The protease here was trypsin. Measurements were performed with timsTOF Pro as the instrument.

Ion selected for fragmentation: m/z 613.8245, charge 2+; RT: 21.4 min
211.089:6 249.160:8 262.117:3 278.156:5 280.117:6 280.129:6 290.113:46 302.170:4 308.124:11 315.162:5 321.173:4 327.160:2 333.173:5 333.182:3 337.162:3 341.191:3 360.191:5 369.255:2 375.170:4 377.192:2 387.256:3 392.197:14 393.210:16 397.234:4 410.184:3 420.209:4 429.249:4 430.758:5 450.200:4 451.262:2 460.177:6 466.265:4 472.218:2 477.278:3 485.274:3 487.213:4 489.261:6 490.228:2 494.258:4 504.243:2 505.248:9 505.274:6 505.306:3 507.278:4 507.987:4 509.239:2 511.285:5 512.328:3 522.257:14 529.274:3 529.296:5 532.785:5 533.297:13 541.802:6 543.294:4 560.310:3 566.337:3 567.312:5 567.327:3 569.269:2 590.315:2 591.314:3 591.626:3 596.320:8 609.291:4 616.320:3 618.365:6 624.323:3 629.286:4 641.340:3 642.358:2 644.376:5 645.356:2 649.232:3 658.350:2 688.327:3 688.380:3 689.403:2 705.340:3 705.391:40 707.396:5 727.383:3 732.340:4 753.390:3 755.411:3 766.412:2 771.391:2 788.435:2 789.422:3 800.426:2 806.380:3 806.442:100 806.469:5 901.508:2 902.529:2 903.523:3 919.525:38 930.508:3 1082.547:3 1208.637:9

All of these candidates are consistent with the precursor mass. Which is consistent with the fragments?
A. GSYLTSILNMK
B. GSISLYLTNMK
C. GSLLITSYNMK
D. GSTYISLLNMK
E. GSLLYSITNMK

The peptide is GSYLTSILNMK (A).

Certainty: secure
Assigned peaks: 806.442 -> y7 | 290.113 -> b3-H2O | 705.391 -> y6 | 919.525 -> y8 | 392.197 -> y3 | 522.257 -> b5 | 533.297 -> y9-NH3 2+ | 308.124 -> b3 | 618.365 -> y5 | 280.129 -> a3 | 505.274 -> y4 | 541.802 -> y9 2+ | 532.785 -> y9-H2O 2+ | 278.156 -> y2 | 302.170 -> internal-LTS | 494.258 -> a5 | 609.291 -> b6 | 375.170 -> y3-NH3 | 789.422 -> y7-NH3 | 688.380 -> y6-NH3 | 788.435 -> y7-H2O | 451.262 -> y8-H2O 2+ | 901.508 -> y8-H2O | 504.243 -> b5-H2O